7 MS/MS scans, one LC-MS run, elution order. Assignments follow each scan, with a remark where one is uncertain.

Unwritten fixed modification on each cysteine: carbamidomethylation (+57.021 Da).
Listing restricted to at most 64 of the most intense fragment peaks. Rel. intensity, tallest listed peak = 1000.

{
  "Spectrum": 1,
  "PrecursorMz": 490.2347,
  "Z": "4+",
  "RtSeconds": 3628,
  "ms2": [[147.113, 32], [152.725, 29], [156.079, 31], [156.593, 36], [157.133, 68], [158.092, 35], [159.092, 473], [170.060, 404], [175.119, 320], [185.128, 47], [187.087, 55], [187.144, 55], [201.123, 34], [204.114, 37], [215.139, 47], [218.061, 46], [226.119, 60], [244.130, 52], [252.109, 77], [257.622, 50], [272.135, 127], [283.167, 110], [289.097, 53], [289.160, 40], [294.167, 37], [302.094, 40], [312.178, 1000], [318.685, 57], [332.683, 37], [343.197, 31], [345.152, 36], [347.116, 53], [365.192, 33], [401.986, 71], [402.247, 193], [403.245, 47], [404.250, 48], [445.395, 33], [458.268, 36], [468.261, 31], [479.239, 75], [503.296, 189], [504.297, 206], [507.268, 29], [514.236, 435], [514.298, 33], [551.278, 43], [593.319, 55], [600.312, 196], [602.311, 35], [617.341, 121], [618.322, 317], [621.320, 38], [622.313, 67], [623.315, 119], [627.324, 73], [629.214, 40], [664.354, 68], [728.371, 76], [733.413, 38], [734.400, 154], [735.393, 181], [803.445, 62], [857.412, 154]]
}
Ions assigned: 175.119 (y1 +R); 312.178 (y2 +H); 156.593 (y2(2+)); 514.236 (y4 +SD); 257.622 (y4(2+)); 627.324 (y5 +L); 728.371 (y6 +T); 857.412 (y7 +E); 600.312 (y10(2+) +DKV); 347.116 (b2 +WC); 158.092 (y1-17); 294.167 (y2-18); 629.214 (b6-17); 187.144 (internal-TL-28); 201.123 (internal-LS); 215.139 (internal-TL); 218.061 (internal-CG); 244.130 (internal-DK); 289.097 (internal-CGA); 343.197 (internal-DKV); 159.092 (Imm-W)
Candidate: WCGANGIDKVETLSDHR, 99%

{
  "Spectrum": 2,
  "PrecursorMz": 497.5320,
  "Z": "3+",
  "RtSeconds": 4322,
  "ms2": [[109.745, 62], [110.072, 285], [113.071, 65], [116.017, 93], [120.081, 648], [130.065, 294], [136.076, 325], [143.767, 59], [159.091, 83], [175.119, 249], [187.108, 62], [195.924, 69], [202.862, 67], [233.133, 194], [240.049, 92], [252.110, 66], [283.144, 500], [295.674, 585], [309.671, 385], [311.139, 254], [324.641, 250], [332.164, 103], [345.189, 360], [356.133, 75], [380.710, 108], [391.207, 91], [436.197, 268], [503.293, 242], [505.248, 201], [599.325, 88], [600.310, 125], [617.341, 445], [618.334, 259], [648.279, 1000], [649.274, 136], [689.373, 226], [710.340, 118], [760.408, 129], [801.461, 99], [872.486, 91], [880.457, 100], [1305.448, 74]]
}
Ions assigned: 175.119 (y1 +R); 436.197 (y3 +CT); 648.279 (y5 +PD); 324.641 (y5(2+)); 311.139 (b2 +FY); 283.144 (a2); 120.081 (Imm-F); 136.076 (Imm-Y); 159.091 (Imm-W)
Candidate: FYADWCPDCTR, 90%

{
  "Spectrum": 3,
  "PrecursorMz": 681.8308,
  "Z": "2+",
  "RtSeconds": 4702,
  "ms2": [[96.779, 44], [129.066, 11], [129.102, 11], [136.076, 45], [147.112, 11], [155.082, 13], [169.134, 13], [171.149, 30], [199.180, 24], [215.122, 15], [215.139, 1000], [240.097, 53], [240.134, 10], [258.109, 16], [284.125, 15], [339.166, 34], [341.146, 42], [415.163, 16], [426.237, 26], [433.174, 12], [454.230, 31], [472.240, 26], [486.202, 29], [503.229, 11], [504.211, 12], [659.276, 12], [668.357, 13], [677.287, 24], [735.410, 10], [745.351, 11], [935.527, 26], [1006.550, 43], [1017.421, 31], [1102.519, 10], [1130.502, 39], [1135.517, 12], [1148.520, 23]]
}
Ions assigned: 215.139 (y2 +PV); 668.357 (y7); 1148.520 (b12); 433.174 (b4-17); 503.229 (b5-18); 504.211 (b5-17); 677.287 (b7-18); 1017.421 (b11-18); 1130.502 (b12-18); 155.082 (internal-PG); 284.125 (internal-PGE); 341.146 (internal-PGEG); 454.230 (internal-PGEGL); 136.076 (Imm-Y)
Candidate: QYGTASSPGEGLPV, 60%

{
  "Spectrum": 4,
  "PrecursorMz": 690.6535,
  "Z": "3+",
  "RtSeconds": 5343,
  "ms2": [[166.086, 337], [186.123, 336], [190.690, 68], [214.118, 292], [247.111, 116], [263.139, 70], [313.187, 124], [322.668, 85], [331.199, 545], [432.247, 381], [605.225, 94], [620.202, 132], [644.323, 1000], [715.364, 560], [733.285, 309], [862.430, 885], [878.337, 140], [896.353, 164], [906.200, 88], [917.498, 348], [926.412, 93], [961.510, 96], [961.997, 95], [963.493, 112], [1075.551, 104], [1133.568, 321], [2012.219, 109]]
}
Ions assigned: 331.199 (y3 +PSK); 432.247 (y4 +T); 644.323 (y6 +PD); 322.668 (y6(2+)); 715.364 (y7 +A); 862.430 (y8 +F); 961.510 (y9 +V); 1075.551 (y10 +N); 620.202 (b5); 733.285 (b6 +L); 896.353 (b7 +Y); 313.187 (y3-18); 878.337 (b7-18); 186.123 (internal-VN-28); 214.118 (internal-VN); 263.139 (internal-YV)
Candidate: QSEDCLYVNVFAPDTPSK, 99%

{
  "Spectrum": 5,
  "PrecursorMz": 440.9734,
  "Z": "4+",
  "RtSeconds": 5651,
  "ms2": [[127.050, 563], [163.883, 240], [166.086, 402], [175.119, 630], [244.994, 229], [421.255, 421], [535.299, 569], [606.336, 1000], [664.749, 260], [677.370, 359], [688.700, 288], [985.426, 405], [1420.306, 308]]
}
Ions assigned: 175.119 (y1 +R); 421.255 (y3 +FV); 535.299 (y4 +N); 606.336 (y5 +A); 677.370 (y6 +A)
Candidate: GDSIHQAFEVAANFVR, 90%

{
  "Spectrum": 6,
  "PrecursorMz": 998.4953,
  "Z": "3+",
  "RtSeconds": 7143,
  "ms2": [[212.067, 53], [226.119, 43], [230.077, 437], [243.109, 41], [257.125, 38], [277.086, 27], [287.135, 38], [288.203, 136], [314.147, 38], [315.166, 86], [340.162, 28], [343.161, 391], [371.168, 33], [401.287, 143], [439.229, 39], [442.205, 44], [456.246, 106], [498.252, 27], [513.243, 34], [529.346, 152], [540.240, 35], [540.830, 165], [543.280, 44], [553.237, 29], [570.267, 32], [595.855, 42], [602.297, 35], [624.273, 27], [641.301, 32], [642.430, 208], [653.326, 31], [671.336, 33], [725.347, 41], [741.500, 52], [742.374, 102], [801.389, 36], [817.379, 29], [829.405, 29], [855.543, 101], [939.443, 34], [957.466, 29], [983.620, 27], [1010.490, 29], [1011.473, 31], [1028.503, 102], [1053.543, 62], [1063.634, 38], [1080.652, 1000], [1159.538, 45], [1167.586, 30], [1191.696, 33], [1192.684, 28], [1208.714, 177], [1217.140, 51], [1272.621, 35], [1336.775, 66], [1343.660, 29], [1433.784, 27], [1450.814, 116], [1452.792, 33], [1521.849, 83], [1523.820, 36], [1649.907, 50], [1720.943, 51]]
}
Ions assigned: 1053.543 (y19(2+)); 1167.586 (y21(2+) +DL); 1217.140 (y22(2+) +V); 277.086 (b2 +M[Oxidation]E)
Candidate: M[Oxidation]ENGIVDLPATLAEALEEFKSNEVMVK, 60%

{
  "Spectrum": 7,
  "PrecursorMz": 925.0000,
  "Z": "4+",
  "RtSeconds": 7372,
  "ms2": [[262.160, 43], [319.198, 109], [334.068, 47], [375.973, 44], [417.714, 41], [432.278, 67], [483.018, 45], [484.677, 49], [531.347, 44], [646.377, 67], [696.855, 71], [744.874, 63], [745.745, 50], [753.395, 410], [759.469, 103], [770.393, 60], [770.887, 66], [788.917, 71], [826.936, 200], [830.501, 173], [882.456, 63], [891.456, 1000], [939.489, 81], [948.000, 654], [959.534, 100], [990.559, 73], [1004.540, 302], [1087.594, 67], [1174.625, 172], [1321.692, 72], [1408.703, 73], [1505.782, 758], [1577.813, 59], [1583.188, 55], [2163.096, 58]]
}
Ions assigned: 319.198 (y3 +TAK); 432.278 (y4 +L); 531.347 (y5 +V); 646.377 (y6 +D); 759.469 (y7 +L); 830.501 (y8 +A); 959.534 (y9 +E); 1087.594 (y10 +Q); 1174.625 (y11 +S); 1321.692 (y12 +F); 1505.782 (y14 +PS); 753.395 (y14(2+)); 788.917 (y15(2+) +A); 696.855 (b13(2+)); 770.393 (b14(2+) +F); 826.936 (b15(2+) +L); 891.456 (b16(2+) +E); 948.000 (b17(2+) +I); 1004.540 (b18(2+) +I); 744.874 (y14-17(2+)); 882.456 (b16-18(2+)); 939.489 (b17-17(2+))
Candidate: EVDKATAEALHNIFLEIIIAPSFSQEALDVLTAK, 99%

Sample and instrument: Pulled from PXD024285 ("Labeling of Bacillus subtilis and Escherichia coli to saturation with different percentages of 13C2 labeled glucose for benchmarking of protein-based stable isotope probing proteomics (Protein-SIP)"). The study covers Escherichia coli and Bacillus subtilis subsp. subtilis 6051-HGW. The sample: strain: ATCC 6051; material: cells; medium: Bacillus minimal medium with glucose; treatment: glucose-2-13C labeling; dose: 0% 13C2 glucose (natural abundance). Proteins were proteolysed with trypsin. Spectra from Q Exactive Plus, fragmentation method HCD.